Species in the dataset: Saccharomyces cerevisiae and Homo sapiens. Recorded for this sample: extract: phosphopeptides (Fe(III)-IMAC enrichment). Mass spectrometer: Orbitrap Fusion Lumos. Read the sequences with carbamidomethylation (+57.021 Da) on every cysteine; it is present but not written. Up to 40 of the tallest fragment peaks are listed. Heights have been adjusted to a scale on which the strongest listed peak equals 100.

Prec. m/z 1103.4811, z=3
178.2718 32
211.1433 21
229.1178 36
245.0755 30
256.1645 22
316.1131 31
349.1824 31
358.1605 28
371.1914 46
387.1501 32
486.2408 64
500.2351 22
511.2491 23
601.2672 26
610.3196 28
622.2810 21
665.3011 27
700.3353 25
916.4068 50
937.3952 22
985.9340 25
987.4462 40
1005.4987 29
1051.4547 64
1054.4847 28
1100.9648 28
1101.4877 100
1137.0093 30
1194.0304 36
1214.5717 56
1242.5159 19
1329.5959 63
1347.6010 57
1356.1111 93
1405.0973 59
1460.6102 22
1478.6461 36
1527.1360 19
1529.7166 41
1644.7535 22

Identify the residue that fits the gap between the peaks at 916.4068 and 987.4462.
The gap comes to 71.0394. The residue that fits is alanine (A), residue mass 71.0371.

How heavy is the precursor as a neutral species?
The value is 3307.421 Da, the product of (m/z − 1.00728) and 3.

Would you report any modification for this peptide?
Yes. To report: phosphorylation on T13.

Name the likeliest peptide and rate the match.
AALDEPDLNAVMT(+79.97)NEDSIDLNASEVDHSSR
ID confidence: 95%

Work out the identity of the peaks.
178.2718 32 ?
211.1433 21 ?
229.1178 36 int(LD)
245.0755 30 int(DE)
256.1645 22 b3
316.1131 31 ?
349.1824 31 y3
358.1605 28 int(LDE)
371.1914 46 b4
387.1501 32 ?
486.2408 64 y4
500.2351 22 b5
511.2491 23 int(PDLNA)
601.2672 26 y5
610.3196 28 int(PDLNAV)
622.2810 21 ?
665.3011 27 y12²⁺
700.3353 25 y6
916.4068 50 y8
937.3952 22 ?
985.9340 25 y18-H3PO4²⁺
987.4462 40 y9
1005.4987 29 ?
1051.4547 64 y19-H3PO4²⁺
1054.4847 28 ?
1100.9648 28 ?
1101.4877 100 y10
1137.0093 30 ?
1194.0304 36 ?
1214.5717 56 y11
1242.5159 19 y22²⁺
1329.5959 63 y12
1347.6010 57 ?
1356.1111 93 y25-H3PO4²⁺
1405.0973 59 y25²⁺
1460.6102 22 y26-H2O²⁺
1478.6461 36 ?
1527.1360 19 y27²⁺
1529.7166 41 y14
1644.7535 22 y15